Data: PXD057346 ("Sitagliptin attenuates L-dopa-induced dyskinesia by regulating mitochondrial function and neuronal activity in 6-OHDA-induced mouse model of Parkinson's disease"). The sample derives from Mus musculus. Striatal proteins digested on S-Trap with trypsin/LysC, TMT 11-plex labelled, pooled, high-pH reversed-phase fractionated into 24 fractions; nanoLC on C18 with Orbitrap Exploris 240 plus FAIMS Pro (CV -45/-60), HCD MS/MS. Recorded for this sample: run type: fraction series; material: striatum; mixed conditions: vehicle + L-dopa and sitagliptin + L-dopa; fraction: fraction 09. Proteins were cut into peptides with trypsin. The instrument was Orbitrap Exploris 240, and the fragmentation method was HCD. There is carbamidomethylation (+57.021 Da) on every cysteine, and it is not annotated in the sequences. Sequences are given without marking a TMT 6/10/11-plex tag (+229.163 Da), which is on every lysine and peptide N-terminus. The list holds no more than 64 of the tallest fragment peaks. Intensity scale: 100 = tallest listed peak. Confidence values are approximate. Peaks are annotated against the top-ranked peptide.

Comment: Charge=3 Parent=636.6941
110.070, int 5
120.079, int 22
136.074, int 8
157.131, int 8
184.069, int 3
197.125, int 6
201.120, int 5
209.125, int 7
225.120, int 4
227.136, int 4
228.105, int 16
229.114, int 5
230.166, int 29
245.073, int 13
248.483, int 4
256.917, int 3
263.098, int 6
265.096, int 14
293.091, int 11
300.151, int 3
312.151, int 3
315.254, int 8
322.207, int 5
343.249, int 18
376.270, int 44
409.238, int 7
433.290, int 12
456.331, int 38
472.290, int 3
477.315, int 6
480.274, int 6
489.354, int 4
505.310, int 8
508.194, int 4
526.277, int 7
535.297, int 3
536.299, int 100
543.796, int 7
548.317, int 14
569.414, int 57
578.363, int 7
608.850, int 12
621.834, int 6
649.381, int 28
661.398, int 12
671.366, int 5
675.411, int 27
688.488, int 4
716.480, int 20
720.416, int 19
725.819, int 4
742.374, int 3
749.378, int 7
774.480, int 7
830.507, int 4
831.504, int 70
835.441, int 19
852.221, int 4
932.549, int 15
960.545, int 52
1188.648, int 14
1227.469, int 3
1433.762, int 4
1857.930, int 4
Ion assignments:
ion	m/z
Imm-F	120.079
int ID-CO	201.120
int ID	229.114
tag ion	230.166
int DE	245.073
int FD	263.098
int IDA	300.151
a1	315.254
b1	343.249
y1	376.270
b2	456.331
y2	536.299
b3	569.414
y3	649.381
a4	688.488
b4	716.480
y4	720.416
b5	831.504
y5	835.441
a6	932.549
b6	960.545
b8	1188.648
Peptide matches:
1. IIIFDEIDAICK (0.99)
Formula: C82[13C]8H148N16[15N]2O24S | Calculated mass: 1907.0844 Da | Precursor mass error: -12.5 ppm | Backbone bonds with an ion: 11 of 11 | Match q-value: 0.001 | Protein match: Vesicle-fusing ATPase (Nsf, P46460) | Protein's organism: Mus musculus | Termini: one end was not made by the enzyme | Residues the ladder does not order: none